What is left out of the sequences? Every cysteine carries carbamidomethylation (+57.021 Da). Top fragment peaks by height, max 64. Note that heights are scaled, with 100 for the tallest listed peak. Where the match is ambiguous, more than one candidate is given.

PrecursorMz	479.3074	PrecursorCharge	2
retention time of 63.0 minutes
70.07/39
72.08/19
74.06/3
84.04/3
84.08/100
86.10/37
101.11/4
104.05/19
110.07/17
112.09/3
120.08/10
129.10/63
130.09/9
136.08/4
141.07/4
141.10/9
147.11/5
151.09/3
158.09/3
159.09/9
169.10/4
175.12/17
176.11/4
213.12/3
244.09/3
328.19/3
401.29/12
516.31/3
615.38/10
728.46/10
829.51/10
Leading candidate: KTIVDLLR [99%]
Modifications: none | Molecular formula: C43H80N12O12 | Precursor mass error: -1.7 ppm | Share of listed intensity explained: 54% | Order taken from the database: none
Peak assignments:
70.07/39 [n/a]
72.08/19 [immonium V]
74.06/3 [immonium T]
84.04/3 [n/a]
84.08/100 [immonium K-NH3]
86.10/37 [immonium L/I]
101.11/4 [a1]
104.05/19 [n/a]
110.07/17 [n/a]
112.09/3 [immonium R-NH3]
120.08/10 [n/a]
129.10/63 [n/a]
130.09/9 [n/a]
136.08/4 [n/a]
141.07/4 [n/a]
141.10/9 [n/a]
147.11/5 [n/a]
151.09/3 [n/a]
158.09/3 [y1-NH3]
159.09/9 [n/a]
169.10/4 [n/a]
175.12/17 [y1]
176.11/4 [n/a]
213.12/3 [b2-NH3]
244.09/3 [n/a]
328.19/3 [IVD internal]
401.29/12 [y3]
516.31/3 [y4]
615.38/10 [y5]
728.46/10 [y6]
829.51/10 [y7]

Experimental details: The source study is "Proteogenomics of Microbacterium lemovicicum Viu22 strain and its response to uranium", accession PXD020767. The biological source of the sample is Microbacterium sp. LEw-1055. Proteins separated by SDS-PAGE, bands sliced and digested with trypsin; peptides analysed by nanoLC-MS/MS on a Q Exactive HF with a 180-min gradient. Sample conditions: strain: Viu22. Proteins were proteolysed with trypsin. Instrument for these spectra: Q Exactive HF.